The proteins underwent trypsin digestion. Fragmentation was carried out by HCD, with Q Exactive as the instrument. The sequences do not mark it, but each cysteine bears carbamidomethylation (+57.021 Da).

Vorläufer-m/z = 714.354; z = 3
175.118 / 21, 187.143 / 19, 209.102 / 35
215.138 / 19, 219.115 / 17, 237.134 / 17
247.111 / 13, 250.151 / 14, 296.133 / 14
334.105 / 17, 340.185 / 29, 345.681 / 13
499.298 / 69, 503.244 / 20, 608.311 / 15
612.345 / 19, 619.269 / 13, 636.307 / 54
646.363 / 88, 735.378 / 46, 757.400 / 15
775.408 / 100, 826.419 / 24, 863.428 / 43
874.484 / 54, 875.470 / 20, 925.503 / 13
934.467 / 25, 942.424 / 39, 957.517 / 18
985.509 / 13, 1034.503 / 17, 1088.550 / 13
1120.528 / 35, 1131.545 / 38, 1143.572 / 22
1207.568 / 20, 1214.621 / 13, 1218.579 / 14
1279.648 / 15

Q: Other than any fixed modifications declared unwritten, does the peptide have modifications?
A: Yes. Reportable: oxidation on M12.

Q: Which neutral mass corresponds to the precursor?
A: Subtract 1.00728 from the m/z and multiply the result by 3: 2140.040 Da.

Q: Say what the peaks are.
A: 775.408 [y7]; 646.363 [y6]; 499.298 [y5]; 874.484 [y8]; 636.307 [b6]; 735.378 [b7]; 863.428 [b8]; 1120.528 [b11]; 934.467 [b9]; 1143.572 [y11-CH4SO]; 175.118 [y1]; 1207.568 [y11]; 957.517 [y9-CH4SO]; 219.115 [M(+15.99)V-CO internal]; 334.105 [GEM(+15.99) internal]; 237.134 [b2]; 608.311 [a6]; 757.400 [y7-H2O]; 250.151 [y5²⁺]; 619.269 [b6-NH3]; 247.111 [M(+15.99)V internal]

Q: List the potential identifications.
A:
* VHGLDNVQAGEM(+15.99)VEFPGGIR (0.99)

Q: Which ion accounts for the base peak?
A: Peak at m/z 775.408, assigned y7: the last 7 residues (EFPGGIR), charge 1+.

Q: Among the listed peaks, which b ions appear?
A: b2, b6, b7, b8, b9 and b11.

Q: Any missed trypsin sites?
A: It has none.

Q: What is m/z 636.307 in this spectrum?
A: The peak at m/z 636.307 is b6: the first 6 residues (VHGLDN), charge 1+.